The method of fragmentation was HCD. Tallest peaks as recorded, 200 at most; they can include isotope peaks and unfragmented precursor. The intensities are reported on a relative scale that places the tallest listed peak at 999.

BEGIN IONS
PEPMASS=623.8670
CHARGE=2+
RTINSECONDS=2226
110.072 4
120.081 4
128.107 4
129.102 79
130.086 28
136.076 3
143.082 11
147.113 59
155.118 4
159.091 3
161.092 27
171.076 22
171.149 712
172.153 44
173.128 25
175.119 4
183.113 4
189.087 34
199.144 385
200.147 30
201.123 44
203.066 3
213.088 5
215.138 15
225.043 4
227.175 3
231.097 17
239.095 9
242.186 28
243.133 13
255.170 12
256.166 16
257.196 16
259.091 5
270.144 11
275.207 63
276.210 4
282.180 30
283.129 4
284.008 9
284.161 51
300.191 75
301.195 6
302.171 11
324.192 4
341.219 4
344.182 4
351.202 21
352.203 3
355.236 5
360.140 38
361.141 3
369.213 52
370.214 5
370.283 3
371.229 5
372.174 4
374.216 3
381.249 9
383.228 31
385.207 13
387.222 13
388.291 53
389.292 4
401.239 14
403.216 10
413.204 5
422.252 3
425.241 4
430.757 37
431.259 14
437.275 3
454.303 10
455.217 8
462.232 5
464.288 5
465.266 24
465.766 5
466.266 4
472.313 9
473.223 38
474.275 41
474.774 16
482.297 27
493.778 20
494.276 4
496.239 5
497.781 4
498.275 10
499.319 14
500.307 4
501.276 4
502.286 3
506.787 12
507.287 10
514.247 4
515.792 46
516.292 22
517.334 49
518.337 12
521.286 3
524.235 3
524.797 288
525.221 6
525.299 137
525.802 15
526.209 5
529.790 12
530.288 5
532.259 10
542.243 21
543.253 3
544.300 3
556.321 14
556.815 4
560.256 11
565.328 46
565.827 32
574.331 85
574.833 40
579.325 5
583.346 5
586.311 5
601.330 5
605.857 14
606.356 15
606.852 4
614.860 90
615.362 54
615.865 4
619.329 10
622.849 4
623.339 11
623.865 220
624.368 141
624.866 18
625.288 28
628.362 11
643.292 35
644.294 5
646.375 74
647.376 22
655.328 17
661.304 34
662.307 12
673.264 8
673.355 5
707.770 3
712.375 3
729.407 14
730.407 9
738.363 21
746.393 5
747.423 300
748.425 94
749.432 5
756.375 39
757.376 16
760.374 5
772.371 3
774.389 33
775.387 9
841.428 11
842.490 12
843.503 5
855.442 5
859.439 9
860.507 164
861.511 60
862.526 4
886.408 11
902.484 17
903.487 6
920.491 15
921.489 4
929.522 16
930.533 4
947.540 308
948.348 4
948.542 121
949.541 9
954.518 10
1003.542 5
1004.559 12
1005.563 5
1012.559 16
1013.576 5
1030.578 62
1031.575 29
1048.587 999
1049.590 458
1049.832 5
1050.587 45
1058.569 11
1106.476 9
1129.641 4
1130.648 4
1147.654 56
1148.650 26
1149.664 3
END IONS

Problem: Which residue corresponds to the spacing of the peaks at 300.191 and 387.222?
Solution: Here the gap is 87.031, a match for serine (S) with its residue mass of 87.032.

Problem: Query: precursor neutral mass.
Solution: 1245.719 Da = 2 × (m/z − 1.00728).

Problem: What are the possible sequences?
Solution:
1. VVTSLTEELKK (prob. 99%)

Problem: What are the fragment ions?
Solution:
y1-H2O: 129.102
y1-NH3: 130.086
y1: 147.113
internal TS-CO: 161.092
internal TS-H2O: 171.076
a2: 171.149
a2 M+1: 172.153
internal VT-CO: 173.128
internal VT-H2O: 183.113
internal TS: 189.087
b2: 199.144
b2 M+1: 200.147
internal VT: 201.123
internal TE-H2O: 213.088
internal LT: 215.138
internal TE: 231.097
internal LK: 242.186
internal EL: 243.133
y2-H2O: 257.196
internal EE: 259.091
y2: 275.207
y2 M+1: 276.210
b3-H2O: 282.180
internal TSL-H2O: 284.161
b3: 300.191
b3 M+1: 301.195
internal TSL: 302.171
internal LTE: 344.182
internal TEE: 360.140
internal TEE M+1: 361.141
b4-H2O: 369.213
b4-H2O M+1: 370.214
y3-H2O: 370.283
internal ELK: 371.229
internal EEL: 372.174
y6^2: 374.216
b4: 387.222
y3: 388.291
y3 M+1: 389.292
internal VTSL: 401.239
internal TSLT: 403.216
y7^2: 430.757
y7^2 M+1: 431.259
y8-H2O^2: 465.266
y8-H2O^2 M+1: 465.766
y8-H2O^2 M+2: 466.266
a5: 472.313
internal LTEE: 473.223
y8^2: 474.275
y8^2 M+1: 474.774
b5-H2O: 482.297
y4-H2O: 499.319
b5: 500.307
y9-H2O^2: 515.792
y9-H2O^2 M+1: 516.292
y4: 517.334
y4 M+1: 518.337
y9^2: 524.797
y9^2 M+1: 525.299
y9^2 M+2: 525.802
y10-H2O^2: 565.328
y10-H2O^2 M+1: 565.827
y10^2: 574.331
y10^2 M+1: 574.833
b6-H2O: 583.346
parent-H2O^2: 614.860
parent-H2O^2 M+1: 615.362
parent-H2O^2 M+2: 615.865
parent^2: 623.865
parent^2 M+1: 624.368
parent^2 M+2: 624.866
y5-H2O: 628.362
y5: 646.375
y5 M+1: 647.376
y6-H2O: 729.407
y6-H2O M+1: 730.407
y6: 747.423
y6 M+1: 748.425
y6 M+2: 749.432
b8-H2O: 841.428
y7-H2O: 842.490
b8: 859.439
y7: 860.507
y7 M+1: 861.511
y8-H2O: 929.522
y8-H2O M+1: 930.533
y8: 947.540
y8 M+1: 948.542
y8 M+2: 949.541
b9-H2O: 954.518
y9-H2O: 1030.578
y9-H2O M+1: 1031.575
y9: 1048.587
y9 M+1: 1049.590
y9 M+2: 1050.587
y10-H2O: 1129.641
y10-H2O M+1: 1130.648
y10: 1147.654
y10 M+1: 1148.650
y10 M+2: 1149.664

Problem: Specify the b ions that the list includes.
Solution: b2, b3, b4, b5 and b8.

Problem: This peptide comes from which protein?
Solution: Suppressor of cytokine signaling 6 (SOCS6, O14544), residues 368 to 378.